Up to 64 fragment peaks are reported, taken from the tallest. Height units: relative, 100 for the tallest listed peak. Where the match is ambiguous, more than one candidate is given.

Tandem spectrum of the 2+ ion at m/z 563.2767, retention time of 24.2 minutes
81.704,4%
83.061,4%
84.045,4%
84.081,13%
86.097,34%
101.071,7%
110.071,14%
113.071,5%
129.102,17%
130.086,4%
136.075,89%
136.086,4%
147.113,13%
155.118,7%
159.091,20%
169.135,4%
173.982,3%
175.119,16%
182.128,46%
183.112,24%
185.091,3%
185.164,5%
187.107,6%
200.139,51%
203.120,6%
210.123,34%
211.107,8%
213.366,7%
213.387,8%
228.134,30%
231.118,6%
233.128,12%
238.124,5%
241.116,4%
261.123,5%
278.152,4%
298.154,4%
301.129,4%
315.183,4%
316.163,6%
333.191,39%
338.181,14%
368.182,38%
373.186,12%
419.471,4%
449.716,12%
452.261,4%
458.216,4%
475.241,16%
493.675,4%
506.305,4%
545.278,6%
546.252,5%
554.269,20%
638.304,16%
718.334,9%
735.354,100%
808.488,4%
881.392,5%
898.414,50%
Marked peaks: y5 at 735.354, Imm-Y at 136.075, a2 at 200.139, y6 at 898.414, y5 2+ at 368.182, b2-H2O at 210.123, b2 at 228.134, precursor-H2O 2+ at 554.269, y3 at 475.241, y4 at 638.304, y1 at 175.119, Imm-H at 110.071, y2 at 338.181, b3-H2O at 373.186, y6 2+ at 449.716, internal YP-CO at 233.128, y5-NH3 at 718.334, b2-NH3 at 211.107, a1 at 101.071, y6-NH3 at 881.392, internal YP at 261.123, y3-NH3 at 458.216, Imm-Q-NH3 at 84.045, internal YH at 301.129
Ranked matches:
- QVYPYHYR: very high
Monoisotopic mass: 1124.5403 Da
Bond coverage: 6 of 7
Observed mass: 1124.539 Da
Residues whose order the peaks leave open: Q1-V2

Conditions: The biological material was derived from Maribacter sp. MAR_2009_72. Sample details: strain: MAR_2009_72 (DSM 29384); material: cells; medium: HaHa_100V with 0.3 g/L casamino acids; treatment: galactose; dose: 2 g/L; time: harvest at OD600 0.25. Enzyme: trypsin. Instrument used: Q Exactive HF. Fragmentation used: HCD.